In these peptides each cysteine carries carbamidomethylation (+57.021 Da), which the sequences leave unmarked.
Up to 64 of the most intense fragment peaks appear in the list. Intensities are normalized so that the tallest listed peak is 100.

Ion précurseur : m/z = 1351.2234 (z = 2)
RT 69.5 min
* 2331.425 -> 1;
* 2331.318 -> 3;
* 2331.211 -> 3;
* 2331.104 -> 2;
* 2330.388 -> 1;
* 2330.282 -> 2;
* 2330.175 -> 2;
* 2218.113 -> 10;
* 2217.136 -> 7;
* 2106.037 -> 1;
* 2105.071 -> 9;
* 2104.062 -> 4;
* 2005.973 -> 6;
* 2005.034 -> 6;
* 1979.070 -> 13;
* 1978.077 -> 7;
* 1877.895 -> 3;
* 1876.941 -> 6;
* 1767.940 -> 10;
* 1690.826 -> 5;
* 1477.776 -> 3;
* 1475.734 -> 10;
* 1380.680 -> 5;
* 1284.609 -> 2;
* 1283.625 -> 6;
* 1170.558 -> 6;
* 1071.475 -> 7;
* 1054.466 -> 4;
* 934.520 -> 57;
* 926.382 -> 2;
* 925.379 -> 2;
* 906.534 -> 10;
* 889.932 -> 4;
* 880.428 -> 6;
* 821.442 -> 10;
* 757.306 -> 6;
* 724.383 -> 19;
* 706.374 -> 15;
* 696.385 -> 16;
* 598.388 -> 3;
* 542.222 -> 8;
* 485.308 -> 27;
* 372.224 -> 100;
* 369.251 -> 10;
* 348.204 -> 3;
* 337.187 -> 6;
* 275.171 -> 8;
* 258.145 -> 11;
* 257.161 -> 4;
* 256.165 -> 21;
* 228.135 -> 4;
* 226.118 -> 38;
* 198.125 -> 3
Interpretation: AIAIMSHPIPNTNDSQSVQVILPQK, probability 0.99
Theoretical neutral mass: 2700.4269 Da | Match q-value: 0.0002 | Stretches of unproven order: A1-A3, M5-H7, P10-D14, S15-Q16, S17-V18, Q19-V20, Q24-K25
Assignments:
- 372.224: y3
- 934.520: b9
- 226.118: int(PQ)
- 485.308: y4
- 256.165: b3
- 724.383: b7
- 696.385: a7
- 706.374: b7-H2O
- 1979.070: y18+i
- 258.145: y2-NH3
- 369.251: b4
- 1767.940: y16
- 1475.734: b14
- 821.442: b8
- 2105.071: b20+i
- 275.171: y2
- 542.222: int(PNTND)
- 1978.077: y18
- 2217.136: b21
- 1876.941: b18
- 880.428: b17-H2O^2
- 1690.826: b16
- 2104.062: b20
- 228.135: int(VQ)
- 257.161: y2-H2O
- 598.388: y5
- 198.125: int(PQ-CO)
- 348.204: int(HPI)

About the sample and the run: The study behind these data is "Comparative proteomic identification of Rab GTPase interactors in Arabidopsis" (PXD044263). Taxon: Arabidopsis thaliana. Sample conditions: strain: Col-0; material: roots; treatment: naphthyl acetic acid; dose: 5 µM; time: 3 days after treatment (17 days growth); medium: 0.3x Murashige and Skoog, 1% sucrose, liquid; extract: anti-GFP co-immunoprecipitation of crosslinked microsomes. Proteolysis: trypsin. The instrument in this experiment was Q Exactive.